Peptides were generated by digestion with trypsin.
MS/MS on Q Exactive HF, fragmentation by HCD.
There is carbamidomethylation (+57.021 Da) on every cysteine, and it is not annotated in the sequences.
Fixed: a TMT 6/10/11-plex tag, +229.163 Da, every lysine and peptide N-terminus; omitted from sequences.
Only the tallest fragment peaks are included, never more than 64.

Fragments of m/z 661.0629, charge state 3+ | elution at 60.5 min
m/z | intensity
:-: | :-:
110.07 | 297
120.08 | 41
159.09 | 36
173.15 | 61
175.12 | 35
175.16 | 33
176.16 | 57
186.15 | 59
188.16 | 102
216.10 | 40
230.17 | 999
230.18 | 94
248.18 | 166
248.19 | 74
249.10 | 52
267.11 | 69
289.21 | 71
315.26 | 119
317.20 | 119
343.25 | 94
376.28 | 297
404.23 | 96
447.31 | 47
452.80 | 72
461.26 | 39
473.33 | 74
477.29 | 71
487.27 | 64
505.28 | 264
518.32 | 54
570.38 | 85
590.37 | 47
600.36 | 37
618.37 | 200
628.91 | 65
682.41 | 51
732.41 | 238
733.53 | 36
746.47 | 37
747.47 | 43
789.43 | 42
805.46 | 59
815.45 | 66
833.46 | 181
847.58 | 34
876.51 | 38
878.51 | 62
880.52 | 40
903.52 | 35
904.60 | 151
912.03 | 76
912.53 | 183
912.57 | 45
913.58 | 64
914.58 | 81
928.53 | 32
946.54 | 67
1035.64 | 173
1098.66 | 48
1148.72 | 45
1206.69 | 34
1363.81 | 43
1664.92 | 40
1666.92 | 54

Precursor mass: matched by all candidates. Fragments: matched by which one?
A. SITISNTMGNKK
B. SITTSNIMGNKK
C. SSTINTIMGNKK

The peptide is SSTINTIMGNKK (C).

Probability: 99%
Labelled peaks:
230.17 → whole tag
289.21 → a1
317.20 → b1
376.28 → y1
404.23 → b2
452.80 → y4^2
477.29 → a3
487.27 → b3-H2O
505.28 → b3
518.32 → y5^2
590.37 → a4
600.36 → b4-H2O
618.37 → b4
682.41 → y8^2
732.41 → b5
733.53 → y2
805.46 → a6
815.45 → b6-H2O
833.46 → b6
847.58 → y3
904.60 → y4
928.53 → b7-H2O
946.54 → b7
1035.64 → y5
1148.72 → y6
1363.81 → y8